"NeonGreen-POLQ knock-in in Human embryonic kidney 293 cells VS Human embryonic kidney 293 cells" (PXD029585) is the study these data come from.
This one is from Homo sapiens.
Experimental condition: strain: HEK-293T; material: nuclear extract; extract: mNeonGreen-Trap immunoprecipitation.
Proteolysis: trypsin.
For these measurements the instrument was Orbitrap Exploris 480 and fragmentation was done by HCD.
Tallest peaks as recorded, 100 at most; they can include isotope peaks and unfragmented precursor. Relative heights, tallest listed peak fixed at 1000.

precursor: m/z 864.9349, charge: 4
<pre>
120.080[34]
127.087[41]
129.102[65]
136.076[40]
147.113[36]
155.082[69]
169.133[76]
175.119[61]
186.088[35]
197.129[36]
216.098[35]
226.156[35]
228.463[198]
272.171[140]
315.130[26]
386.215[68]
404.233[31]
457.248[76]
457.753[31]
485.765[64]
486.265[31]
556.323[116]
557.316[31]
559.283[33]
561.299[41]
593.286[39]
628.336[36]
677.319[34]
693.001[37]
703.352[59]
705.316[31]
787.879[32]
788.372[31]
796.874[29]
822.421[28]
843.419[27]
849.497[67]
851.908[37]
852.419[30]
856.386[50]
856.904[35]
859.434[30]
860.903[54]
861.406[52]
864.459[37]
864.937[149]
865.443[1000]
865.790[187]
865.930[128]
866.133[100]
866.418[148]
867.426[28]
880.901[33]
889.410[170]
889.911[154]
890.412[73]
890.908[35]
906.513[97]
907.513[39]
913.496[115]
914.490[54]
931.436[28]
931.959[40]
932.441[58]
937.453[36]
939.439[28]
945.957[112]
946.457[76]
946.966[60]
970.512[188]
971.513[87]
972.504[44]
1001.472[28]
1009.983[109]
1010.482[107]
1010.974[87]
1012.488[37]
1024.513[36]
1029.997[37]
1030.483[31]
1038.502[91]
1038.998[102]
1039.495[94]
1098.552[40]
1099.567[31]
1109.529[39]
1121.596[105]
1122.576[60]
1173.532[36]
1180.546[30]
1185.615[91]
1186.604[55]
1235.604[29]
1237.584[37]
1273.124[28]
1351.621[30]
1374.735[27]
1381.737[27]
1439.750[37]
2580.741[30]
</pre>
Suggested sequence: GMQGPPHPHGIQGGPGSQGIQGPVSQGPLM[Oxidation]GLNPR
P(correct): 0.99
PTMs: oxidation on M30
Monoisotopic mass: 3455.6939 Da
Error: +4.8 ppm
From protein: pre-mRNA 3' end processing protein WDR33 (WDR33, Q9C0J8)
Position in protein: 748-782
Species: Homo sapiens
Precursor neutral mass: 3455.710 Da
Order not fixed by the main ion series: G1-H7, P8-H9, G10-I11, P15-S17, P23-V24, P28-L29, G31-L32
Ions assigned: y1 at 175.119 | y2 at 272.171 | y3 at 386.215 | y5 at 556.323 | y6 at 703.352 | y8 at 913.496 | y8^2 at 457.248 | y9 at 970.512 | y9^2 at 485.765 | y10 at 1098.552 | y11 at 1185.615 | y13 at 1381.737 | b7 at 705.316 | b9 at 939.439 | b11 at 1109.529 | b12 at 1237.584 | b14 at 1351.621 | b17^2 at 796.874 | b18^2 at 860.903 | b19^2 at 889.410 | b19^3 at 593.286 | b20^2 at 945.957 | b21^2 at 1009.983 | b22^2 at 1038.502 | b32^3 at 1024.513 | y8-64 at 849.497 | y9-64 at 906.513 | b17-18^2 at 787.879 | b18-18^2 at 851.908 | b19-17^2 at 880.901 | b20-17^2 at 937.453 | b21-17^2 at 1001.472 | b22-17^2 at 1029.997 | b26-17^2 at 1235.604 | a7 at 677.319 | p^4 at 864.937 | internal GP-28 at 127.087 | internal GP at 155.082 | internal PV-28 at 169.133 | internal QG at 186.088 | internal PV at 197.129 | internal SQ at 216.098 | y8^2 13C at 457.753 | y9^2 13C at 486.265 | b18^2 13C at 861.406 | b19^2 13C at 889.911 | b19^2 13C2 at 890.412 | b19^2 13C3 at 890.908 | y9-64 13C at 907.513 | b20^2 13C at 946.457 | b20^2 13C2 at 946.966 | y9 13C at 971.513 | b21^2 13C at 1010.482 | b22^2 13C at 1038.998 | b22^2 13C2 at 1039.495